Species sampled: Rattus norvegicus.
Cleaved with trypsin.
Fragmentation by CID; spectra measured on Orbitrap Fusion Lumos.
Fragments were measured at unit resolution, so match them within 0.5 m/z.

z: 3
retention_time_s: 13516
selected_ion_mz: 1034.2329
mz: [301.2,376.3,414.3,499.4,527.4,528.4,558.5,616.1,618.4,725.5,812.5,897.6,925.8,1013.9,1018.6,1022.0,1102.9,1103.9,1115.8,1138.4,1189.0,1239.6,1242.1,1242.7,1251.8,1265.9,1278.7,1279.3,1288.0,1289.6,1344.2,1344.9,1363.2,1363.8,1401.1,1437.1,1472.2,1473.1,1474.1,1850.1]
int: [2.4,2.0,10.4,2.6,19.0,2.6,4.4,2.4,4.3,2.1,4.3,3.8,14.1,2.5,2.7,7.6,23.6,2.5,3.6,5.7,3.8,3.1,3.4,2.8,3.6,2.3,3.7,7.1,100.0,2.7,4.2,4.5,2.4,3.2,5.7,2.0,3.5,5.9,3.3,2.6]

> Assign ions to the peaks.
376.3 = y1 +K(tmt); 618.4 = y3 +IE; 1115.8 = y7; 558.5 = y7^2; 616.1 = y8^2 +D; 812.5 = y11^2 +TYE; 1850.1 = y13 +PE; 925.8 = y13^2; 1102.9 = y16^2 +PQE; 1138.4 = y17^2 +A; 1288.0 = y20^2 +PTT; 1344.2 = y21^2 +I; 301.2 = b1 +(tmt)-A; 414.3 = b2 +L; 527.4 = b3 +I; 725.5 = b5 +PT; 897.6 = b7 +TA; 1251.8 = b10 +PQE; 1242.1 = b20^2; 1363.2 = b22^2 +IE; 1278.7 = y20-H2O^2; 499.4 = a3; 528.4 = b3+i

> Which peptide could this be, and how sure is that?
(tmt)-ALIPTTAPQEPETYEDIIRDIEK(tmt), 99%